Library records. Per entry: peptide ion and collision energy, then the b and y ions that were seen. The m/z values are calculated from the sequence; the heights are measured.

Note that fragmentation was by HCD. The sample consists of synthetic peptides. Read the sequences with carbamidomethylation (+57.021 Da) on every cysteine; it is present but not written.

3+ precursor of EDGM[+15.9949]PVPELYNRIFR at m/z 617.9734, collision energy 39
[175.119,18][y1] [245.077,4][b2] [302.098,14][b3] [322.187,3][y2] [434.743,2][y6^2] [435.271,4][y3] [449.134,1][b4] [491.285,20][y7^2]
[555.806,2][y8^2] [604.333,100][y9^2] [653.867,11][y10^2] [702.393,65][y11^2] [705.415,1][y5] [868.479,2][y6] [981.563,1][y7] [1207.658,10][y9]

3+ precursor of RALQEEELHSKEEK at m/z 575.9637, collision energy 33
[147.113,53][y1] [203.103,7][y3^2] [276.155,27][y2] [341.230,13][b3] [379.196,47][y6^2] [405.198,13][y3] [435.738,33][y7^2] [469.288,33][b4]
[500.259,13][y8^2] [533.293,13][y4] [553.783,40][b9^2] [564.780,7][y9^2] [597.299,13][b10^2] [598.331,47][b5] [620.325,67][y5] [661.347,27][b11^2]
[725.868,27][b12^2] [727.373,53][b6] [757.384,47][y6] [790.389,60][b13^2] [856.416,100][b7] [870.468,13][y7] [969.500,67][b8] [1106.559,7][b9]

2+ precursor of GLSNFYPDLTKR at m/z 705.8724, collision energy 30
[171.113,11][b2] [175.119,7][y1] [258.145,5][b3] [303.214,2][y2] [365.216,4][y6^2] [372.188,2][b4] [404.262,3][y3] [446.748,3][y7^2]
[517.346,12][y4] [519.256,8][b5] [577.304,5][y9^2] [620.820,14][y10^2] [632.373,3][y5] [682.320,3][b6] [729.425,100][y6] [892.489,44][y7]
[1039.557,17][y8] [1153.600,7][y9] [1240.632,7][y10]

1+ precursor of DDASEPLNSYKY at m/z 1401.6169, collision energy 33
[231.061,11][b2] [302.098,21][b3] [310.176,34][y2] [389.130,12][b4] [473.239,9][y3] [518.173,14][b5] [560.271,17][y4] [615.226,8][b6]
[674.314,35][y5] [728.310,10][b7] [787.398,4][y6] [842.353,5][b8] [884.451,100][y7] [929.385,10][b9] [1013.494,5][y8] [1092.448,2][b10]
[1100.526,4][y9] [1171.563,8][y10] [1220.543,1][b11] [1286.590,3][y11]

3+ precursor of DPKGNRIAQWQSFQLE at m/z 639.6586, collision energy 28
[148.060,62][y1] [213.087,2][b2] [261.145,75][y2] [341.182,2][b3] [389.203,5][y3] [426.738,1][b8^2] [490.767,7][b9^2] [536.271,1][y4]
[583.807,8][b10^2] [647.836,35][b11^2] [668.347,2][b6] [691.352,62][b12^2] [764.886,40][b13^2] [781.432,2][b7] [828.916,100][b14^2] [852.469,5][b8]
[852.944,2][y14^2] [885.458,18][b15^2] [980.527,4][b9] [1166.607,2][b10] [1294.665,2][b11]

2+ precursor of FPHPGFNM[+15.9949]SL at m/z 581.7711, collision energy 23
[110.071,7][immonium H] [132.102,23][y1] [219.134,64][y2] [245.128,9][b2] [366.169,11][y3] [382.187,39][b3] [399.190,13][b7^2] [472.708,69][b8^2]
[480.212,9][y4] [508.237,9][y9^2] [516.224,100][b9^2] [536.262,6][b5] [683.330,21][b6] [781.355,46][y7] [797.373,29][b7] [918.414,7][y8]
[944.408,70][b8] [1015.467,6][y9] [1031.440,25][b9]

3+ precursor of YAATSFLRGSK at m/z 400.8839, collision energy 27
[147.113,7][y1] [235.108,33][b2] [291.166,4][y3] [306.145,3][b3] [354.214,7][y6^2] [397.730,33][y7^2] [447.267,7][y4] [448.253,64][y8^2]
[483.772,100][y9^2] [519.291,70][y10^2] [560.352,18][y5] [707.420,26][y6] [794.452,53][y7] [895.500,19][y8]

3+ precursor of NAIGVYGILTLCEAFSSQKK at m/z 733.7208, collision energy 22
[186.087,21][b2] [299.171,29][b3] [356.193,4][b4] [455.261,4][b5] [577.330,1][y5] [649.824,2][y11^2] [675.346,2][b7] [706.366,5][y12^2]
[762.908,2][y13^2] [791.419,14][y14^2] [872.951,30][y15^2] [922.485,10][y16^2] [950.995,100][y17^2] [1007.538,45][y18^2] [1043.056,3][y19^2] [1084.509,2][y9]
[1411.725,1][y12]

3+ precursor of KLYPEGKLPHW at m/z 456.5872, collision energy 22
[205.097,33][y1] [242.186,4][b2] [276.650,4][y4^2] [316.176,1][b5^2] [340.698,3][y5^2] [342.156,9][y2] [369.208,100][y6^2] [405.250,13][b3]
[439.209,22][y3] [465.276,8][b8^2] [482.256,64][y8^2] [502.302,5][b4] [513.803,4][b9^2] [552.293,17][y4] [563.788,57][y9^2] [582.332,87][b10^2]
[620.330,43][y10^2] [631.345,37][b5] [680.388,2][y5] [688.366,5][b6] [737.409,10][y6] [816.461,4][b7] [866.452,2][y7] [963.505,9][y8]

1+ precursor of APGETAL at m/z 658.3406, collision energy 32
[169.097,46][b2] [203.139,10][y2] [226.119,25][b3] [304.187,7][y3] [355.161,100][b4] [456.209,85][b5] [527.246,44][b6] [587.304,91][y6]